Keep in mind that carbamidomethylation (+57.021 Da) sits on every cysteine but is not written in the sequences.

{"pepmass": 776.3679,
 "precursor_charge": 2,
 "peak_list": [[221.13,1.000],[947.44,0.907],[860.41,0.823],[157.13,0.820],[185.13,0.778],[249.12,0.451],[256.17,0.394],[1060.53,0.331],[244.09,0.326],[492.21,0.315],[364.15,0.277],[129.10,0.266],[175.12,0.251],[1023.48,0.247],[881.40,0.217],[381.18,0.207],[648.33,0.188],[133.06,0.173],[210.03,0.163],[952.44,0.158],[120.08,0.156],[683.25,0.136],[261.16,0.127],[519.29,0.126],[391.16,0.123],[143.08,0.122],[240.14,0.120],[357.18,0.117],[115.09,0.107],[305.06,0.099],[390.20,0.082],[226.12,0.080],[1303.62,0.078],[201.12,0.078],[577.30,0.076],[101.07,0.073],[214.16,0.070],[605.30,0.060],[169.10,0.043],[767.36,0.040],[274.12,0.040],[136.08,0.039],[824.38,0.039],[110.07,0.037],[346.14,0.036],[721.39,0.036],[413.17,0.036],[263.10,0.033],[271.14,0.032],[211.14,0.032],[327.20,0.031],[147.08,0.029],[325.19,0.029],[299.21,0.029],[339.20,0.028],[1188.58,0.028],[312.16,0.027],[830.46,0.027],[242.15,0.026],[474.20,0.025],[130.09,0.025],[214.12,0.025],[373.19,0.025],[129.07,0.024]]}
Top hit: TFDQLSPDESKER, confident, 99%
Molecular formula: C65H102N18O26; Calculated mass: 1550.7213 Da; Error: -0.0 ppm; Intensity explained: 55%; Cleavages seen: 8 of 12; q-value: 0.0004; Observed mass: 1550.721 Da; Residues whose order the peaks leave open: T1-F2, P7-D8, S10-E12
Interpreted peaks:
mz,ion
175.12,y1
519.29,y4
648.33,y5
860.41,y7
947.44,y8
1060.53,y9
1188.58,y10
1303.62,y11
249.12,b2
364.15,b3
492.21,b4
605.30,b5
346.14,b3-H2O
474.20,b4-H2O
221.13,a2
577.30,a5
767.36,precursor-H2O++
201.12,int LS
214.16,int QL-CO
242.15,int QL
244.09,int DQ
263.10,int FD
357.18,int DQL
391.16,int FDQ
101.07,immonium Q
120.08,immonium F

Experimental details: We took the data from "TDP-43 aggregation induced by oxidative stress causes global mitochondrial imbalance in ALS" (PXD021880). The sample comes from Mus musculus. Digestion enzyme: trypsin. Mass spectrometer used: Q Exactive HF. Where isotope peaks gave a fragment's charge, it was converted to its singly charged m/z.